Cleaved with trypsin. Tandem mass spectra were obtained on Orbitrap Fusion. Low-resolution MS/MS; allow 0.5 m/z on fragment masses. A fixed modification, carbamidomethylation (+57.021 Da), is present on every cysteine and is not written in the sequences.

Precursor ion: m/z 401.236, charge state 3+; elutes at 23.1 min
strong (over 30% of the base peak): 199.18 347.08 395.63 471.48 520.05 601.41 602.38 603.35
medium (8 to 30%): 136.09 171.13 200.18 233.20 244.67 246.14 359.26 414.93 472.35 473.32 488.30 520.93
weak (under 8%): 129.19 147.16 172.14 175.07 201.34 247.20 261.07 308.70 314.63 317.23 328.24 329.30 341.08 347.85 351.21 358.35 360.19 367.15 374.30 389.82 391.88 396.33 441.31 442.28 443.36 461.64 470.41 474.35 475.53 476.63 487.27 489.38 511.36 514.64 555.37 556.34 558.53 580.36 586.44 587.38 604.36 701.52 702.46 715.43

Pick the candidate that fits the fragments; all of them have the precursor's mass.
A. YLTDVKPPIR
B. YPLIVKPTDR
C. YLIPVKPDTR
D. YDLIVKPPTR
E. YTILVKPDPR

Answer: B
Ion types: b and y; matched: 3 for A, 14 for B, 11 for C, 8 for D and 5 for E.

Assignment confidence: 99%
Explained peaks: 136.09 immonium Y | 175.07 y1 | 233.20 a2 | 261.07 b2 | 347.08 y9^3+ | 374.30 b3 | 395.63 p-18^3+ | 414.93 y7^2+ | 471.48 y8^2+ | 487.27 b4 | 488.30 y4 | 489.38 y4 13C | 520.05 y9^2+ | 586.44 b5 | 587.38 b5 13C | 715.43 y6